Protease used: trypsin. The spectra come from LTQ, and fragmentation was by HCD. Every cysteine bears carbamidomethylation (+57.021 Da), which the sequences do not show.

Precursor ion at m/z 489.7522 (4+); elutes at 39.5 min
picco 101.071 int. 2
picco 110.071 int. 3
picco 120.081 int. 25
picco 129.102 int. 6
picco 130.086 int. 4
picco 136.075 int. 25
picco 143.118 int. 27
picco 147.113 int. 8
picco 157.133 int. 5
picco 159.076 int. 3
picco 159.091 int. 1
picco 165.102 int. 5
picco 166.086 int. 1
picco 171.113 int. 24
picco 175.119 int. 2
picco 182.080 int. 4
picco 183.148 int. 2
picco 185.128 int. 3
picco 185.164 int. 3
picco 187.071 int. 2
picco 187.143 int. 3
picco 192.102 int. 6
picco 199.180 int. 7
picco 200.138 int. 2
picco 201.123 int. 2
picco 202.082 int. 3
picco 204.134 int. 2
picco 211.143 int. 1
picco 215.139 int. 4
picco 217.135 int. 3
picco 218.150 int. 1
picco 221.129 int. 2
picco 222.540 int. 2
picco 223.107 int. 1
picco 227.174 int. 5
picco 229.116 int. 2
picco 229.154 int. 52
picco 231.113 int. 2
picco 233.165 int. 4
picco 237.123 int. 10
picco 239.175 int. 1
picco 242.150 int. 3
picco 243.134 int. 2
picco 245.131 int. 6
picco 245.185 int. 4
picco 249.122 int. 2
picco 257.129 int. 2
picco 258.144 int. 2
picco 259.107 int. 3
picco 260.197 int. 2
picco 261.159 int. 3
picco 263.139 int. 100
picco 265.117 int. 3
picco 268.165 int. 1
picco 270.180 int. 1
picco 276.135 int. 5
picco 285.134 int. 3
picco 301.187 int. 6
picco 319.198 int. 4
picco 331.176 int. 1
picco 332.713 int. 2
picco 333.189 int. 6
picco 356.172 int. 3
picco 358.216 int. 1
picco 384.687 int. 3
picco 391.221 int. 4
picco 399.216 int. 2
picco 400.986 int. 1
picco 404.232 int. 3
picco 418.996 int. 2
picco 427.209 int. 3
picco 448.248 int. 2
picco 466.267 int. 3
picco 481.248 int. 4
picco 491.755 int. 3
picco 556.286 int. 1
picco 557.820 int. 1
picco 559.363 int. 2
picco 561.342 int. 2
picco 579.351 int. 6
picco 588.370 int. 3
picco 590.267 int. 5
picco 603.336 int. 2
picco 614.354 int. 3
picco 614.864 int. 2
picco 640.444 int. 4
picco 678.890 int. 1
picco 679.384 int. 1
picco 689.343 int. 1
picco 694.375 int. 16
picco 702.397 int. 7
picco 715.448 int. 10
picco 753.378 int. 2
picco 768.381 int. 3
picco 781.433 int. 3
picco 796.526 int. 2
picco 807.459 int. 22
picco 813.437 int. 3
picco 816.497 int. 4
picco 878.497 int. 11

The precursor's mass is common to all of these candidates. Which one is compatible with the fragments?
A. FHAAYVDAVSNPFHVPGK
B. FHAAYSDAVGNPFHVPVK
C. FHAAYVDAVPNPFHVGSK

Option A: FHAAYVDAVSNPFHVPGK. Matched b and y ions: 12 for A, 6 for B and 7 for C.

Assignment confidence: 99%
Fragment assignments: imm. H 110.07, imm. F 120.08, y1-H2O 129.10, y1-NH3 130.09, imm. Y 136.08, y1 147.11, y2 204.13, b2 285.13, y3 301.19, b3 356.17, y7++ 391.22, a4 399.22, b4 427.21, y8++ 448.25, y9++ 491.76, b5 590.27, b6 689.34, y7 781.43